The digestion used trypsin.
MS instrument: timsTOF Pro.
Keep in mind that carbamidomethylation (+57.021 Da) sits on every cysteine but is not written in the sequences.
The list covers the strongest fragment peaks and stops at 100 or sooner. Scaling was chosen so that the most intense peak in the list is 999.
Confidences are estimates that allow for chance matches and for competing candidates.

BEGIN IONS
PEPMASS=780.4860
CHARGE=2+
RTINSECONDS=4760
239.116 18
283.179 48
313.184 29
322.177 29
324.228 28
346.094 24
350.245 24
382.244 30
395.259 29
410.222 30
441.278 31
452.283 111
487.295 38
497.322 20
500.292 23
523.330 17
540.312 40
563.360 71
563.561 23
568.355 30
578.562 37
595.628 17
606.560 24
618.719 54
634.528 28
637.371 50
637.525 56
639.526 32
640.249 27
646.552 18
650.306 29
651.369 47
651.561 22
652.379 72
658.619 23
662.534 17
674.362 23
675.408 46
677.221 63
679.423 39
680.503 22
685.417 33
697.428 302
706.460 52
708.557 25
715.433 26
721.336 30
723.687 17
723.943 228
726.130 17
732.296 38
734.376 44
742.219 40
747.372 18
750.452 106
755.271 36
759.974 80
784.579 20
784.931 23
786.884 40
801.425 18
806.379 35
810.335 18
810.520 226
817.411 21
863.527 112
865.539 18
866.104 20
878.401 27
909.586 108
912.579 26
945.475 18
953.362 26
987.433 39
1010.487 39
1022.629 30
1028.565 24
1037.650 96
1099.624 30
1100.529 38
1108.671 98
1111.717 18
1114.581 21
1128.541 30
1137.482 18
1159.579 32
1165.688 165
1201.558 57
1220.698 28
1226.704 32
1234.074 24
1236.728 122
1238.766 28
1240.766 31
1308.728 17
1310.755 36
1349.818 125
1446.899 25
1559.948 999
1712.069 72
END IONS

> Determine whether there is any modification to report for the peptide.
None to report.

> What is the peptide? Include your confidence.
LPLAGAQVLPIVVNR
Conf.: 99%

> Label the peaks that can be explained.
487.295 (y_4), 697.428 (y_6), 810.520 (y_7), 909.586 (y_8), 1037.650 (y_9), 1108.671 (y_10), 1165.688 (y_11), 1236.728 (y_12), 1349.818 (y_13), 675.408 (y_13^2+), 1446.899 (y_14), 723.943 (y_14^2+), 324.228 (b_3), 395.259 (b_4), 452.283 (b_5), 523.330 (b_6), 651.369 (b_7), 750.452 (b_8), 863.527 (b_9), 715.433 (y_14-NH3^2+), 1559.948 (prec), 313.184 (int(VVN))

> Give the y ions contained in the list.
y4, y6, y7, y8, y9, y10, y11, y12, y13 and y14.

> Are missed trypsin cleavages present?
No missed cleavages.

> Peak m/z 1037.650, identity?
Ion y_9 is the peak at m/z 1037.650: the last 9 residues (QVLPIVVNR), charge 1+.

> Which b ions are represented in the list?
b3, b4, b5, b6, b7, b8 and b9.